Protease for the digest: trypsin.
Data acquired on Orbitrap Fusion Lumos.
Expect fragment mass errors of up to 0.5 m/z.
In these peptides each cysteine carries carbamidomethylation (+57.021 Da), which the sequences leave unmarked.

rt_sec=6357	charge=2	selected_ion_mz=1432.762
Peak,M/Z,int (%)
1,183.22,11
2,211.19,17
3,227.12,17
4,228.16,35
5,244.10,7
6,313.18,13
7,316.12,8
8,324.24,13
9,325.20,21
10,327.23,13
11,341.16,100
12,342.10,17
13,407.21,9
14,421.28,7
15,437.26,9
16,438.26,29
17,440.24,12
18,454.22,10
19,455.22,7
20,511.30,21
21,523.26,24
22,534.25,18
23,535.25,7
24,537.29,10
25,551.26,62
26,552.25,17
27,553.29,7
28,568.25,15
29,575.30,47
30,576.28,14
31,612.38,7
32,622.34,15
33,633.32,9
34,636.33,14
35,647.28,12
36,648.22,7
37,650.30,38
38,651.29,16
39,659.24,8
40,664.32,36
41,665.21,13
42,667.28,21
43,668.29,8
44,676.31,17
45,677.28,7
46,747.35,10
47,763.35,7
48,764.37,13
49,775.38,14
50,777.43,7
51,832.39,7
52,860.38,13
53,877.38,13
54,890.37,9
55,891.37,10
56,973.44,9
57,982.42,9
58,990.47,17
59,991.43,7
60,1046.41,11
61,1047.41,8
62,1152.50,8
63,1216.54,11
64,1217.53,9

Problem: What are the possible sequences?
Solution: {"LNVPENPIIPFIEGDGIGVDVTPAM[+15.9949]LK": 0.99}

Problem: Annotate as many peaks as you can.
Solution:
ion	m/z
y5	575.30
y6	676.31
y7	775.38
y8	890.37
y10	1046.41
b2	228.16
b3	327.23
b5	553.29
b6	667.28
b7	764.37
b8	877.38
b9	990.47
b2-NH3	211.19
b6-NH3	650.30
b7-NH3	747.35
b8-NH3	860.38
b9-NH3	973.44
y3 or b4-NH3	407.21
y12 or b11-H2O	1216.54
y5 13C	576.28
b6-NH3 13C	651.29
b6 13C	668.29
y6 13C	677.28
b9 13C	991.43
y10 13C	1047.41

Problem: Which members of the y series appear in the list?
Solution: y5, y6, y7, y8 and y10.